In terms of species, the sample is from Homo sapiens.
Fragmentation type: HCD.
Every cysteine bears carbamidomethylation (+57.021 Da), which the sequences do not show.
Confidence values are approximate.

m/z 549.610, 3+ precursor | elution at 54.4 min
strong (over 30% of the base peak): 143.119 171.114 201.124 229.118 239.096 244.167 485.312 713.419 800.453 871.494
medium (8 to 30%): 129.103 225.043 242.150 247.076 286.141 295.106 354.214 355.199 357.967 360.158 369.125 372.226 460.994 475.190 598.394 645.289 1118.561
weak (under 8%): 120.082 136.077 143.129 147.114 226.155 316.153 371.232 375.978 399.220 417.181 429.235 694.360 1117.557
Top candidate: GIDLMDMASDILQPK
Confidence: confident, 99%
Share of listed intensity explained: 83%
Backbone bonds with an ion: 13 of 14
Source protein: Delta(3,5)-Delta(2,4)-dienoyl-CoA isomerase, mitochondrial (ECH1, Q13011)
Position in protein: 117-131
Observed mass: 1645.808 Da
Peaks accounted for: 129.103 is y1-H2O | 143.119 is a2 | 147.114 is y1 | 171.114 is b2 | 201.124 is internal ID-CO | 226.155 is y2-H2O | 229.118 is internal ID | 242.150 is internal LQ | 244.167 is y2 | 247.076 is internal MD | 286.141 is b3 | 316.153 is internal SDI | 354.214 is y3-H2O | 355.199 is y3-NH3 | 360.158 is internal DLM | 371.232 is a4 | 372.226 is y3 | 399.220 is b4 | 429.235 is internal SDIL | 475.190 is internal DLMD | 485.312 is y4 | 598.394 is y5 | 645.289 is b6 | 713.419 is y6 | 800.453 is y7 | 871.494 is y8 | 1117.557 is y10 | 1118.561 is y10 isotope